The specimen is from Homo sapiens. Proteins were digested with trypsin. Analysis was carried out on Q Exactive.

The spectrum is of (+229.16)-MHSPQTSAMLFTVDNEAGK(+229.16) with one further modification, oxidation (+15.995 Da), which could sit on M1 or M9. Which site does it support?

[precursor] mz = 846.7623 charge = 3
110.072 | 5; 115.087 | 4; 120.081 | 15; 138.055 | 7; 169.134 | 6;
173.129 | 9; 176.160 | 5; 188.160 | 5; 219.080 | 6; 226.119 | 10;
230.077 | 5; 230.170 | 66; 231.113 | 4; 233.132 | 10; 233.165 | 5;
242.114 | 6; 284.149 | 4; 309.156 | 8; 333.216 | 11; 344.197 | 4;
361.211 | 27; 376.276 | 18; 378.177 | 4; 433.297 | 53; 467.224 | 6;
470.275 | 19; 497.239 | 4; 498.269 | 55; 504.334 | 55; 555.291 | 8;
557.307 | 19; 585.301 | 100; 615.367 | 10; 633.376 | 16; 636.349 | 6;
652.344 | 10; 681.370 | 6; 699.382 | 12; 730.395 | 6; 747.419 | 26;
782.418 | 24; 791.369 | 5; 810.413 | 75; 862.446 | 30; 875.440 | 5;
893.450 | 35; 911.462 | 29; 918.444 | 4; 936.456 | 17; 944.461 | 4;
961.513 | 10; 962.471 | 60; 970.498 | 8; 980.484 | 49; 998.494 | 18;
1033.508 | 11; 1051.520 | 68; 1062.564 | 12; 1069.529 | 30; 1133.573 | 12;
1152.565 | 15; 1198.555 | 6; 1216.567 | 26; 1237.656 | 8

Ion evidence (b2 at 498.269, b3 at 585.301 and b5 at 810.413) fits M9, not M1. The modification sits at M9, so the peptide is (+229.16)-MHSPQTSAM(+15.99)LFTVDNEAGK(+229.16).

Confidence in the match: 0.99
Identified fragments: 585.301: b3, 810.413: b5, 1051.520: b8-H2O, 230.170: cleaved tag, 504.334: y3, 498.269: b2, 433.297: y2, 980.484: b7-H2O, 893.450: b6-H2O, 862.446: y6, 1069.529: b8, 911.462: b6, 361.211: b1, 1216.567: b9, 747.419: y5, 782.418: a5, 470.275: a2, 557.307: a3, 376.276: y1, 998.494: b7, 633.376: y4, 1152.565: b9-CH4SO, 120.081: F immonium, 1062.564: y8, 333.216: a1, 226.119: int. PQ, 615.367: y4-H2O, 961.513: y7, 970.498: a7, 1198.555: b9-H2O, 219.080: int. AM(+15.99), 730.395: y5-NH3, 230.077: int. DN, 110.072: H immonium, 284.149: b3-H2O^2